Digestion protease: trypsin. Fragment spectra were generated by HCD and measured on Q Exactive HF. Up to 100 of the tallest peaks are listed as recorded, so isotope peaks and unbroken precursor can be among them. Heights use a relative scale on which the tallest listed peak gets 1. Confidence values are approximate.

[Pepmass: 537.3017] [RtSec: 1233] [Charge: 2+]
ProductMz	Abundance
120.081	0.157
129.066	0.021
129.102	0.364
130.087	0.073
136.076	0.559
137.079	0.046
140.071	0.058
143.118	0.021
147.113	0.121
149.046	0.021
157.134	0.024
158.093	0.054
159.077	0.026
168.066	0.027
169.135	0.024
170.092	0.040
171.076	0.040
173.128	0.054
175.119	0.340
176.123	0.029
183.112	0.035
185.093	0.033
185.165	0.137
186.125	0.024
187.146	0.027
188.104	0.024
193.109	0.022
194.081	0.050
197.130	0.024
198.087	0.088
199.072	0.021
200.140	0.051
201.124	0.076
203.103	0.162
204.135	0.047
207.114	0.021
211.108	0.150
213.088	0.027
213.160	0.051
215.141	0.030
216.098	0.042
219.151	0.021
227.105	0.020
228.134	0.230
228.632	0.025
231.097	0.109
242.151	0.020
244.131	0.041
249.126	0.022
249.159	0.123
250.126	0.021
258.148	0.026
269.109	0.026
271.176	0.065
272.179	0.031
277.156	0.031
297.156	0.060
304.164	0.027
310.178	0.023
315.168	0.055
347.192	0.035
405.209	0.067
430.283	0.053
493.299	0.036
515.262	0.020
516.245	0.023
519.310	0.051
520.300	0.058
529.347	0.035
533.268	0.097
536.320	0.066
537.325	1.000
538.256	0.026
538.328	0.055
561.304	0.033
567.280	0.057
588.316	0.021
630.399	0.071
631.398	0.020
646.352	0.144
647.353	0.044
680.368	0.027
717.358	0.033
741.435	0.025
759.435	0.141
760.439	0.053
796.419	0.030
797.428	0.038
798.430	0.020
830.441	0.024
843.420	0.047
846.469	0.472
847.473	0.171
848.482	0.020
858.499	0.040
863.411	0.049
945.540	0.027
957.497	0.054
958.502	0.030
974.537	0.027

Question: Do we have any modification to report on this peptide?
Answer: No, there is none to report.

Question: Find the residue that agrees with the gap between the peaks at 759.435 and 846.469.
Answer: Observed 87.034, residue mass 87.032, matched to serine (S).

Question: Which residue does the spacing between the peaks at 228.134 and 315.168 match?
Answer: gap=87.034; residue=serine (S); residue mass=87.032

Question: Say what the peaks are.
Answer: y1-NH3 = 158.09 | y1 = 175.12 | y1 isotope = 176.12 | a2 = 200.14 | b2-NH3 = 211.11 | b2 = 228.13 | b3-H2O = 297.16 | y2 = 304.16 | b3 = 315.17 | y3 = 405.21 | y4-H2O = 515.26 | y4-NH3 = 516.25 | y4 = 533.27 | y5 = 646.35 | y5 isotope = 647.35 | y6 = 759.44 | y6 isotope = 760.44 | y7 = 846.47 | y7 isotope = 847.47 | y7 2nd isotope = 848.48 | y8-NH3 = 957.50 | y8-NH3 isotope = 958.50

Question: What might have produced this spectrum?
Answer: VQSLLQTER - almost certain

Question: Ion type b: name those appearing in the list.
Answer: b2 and b3.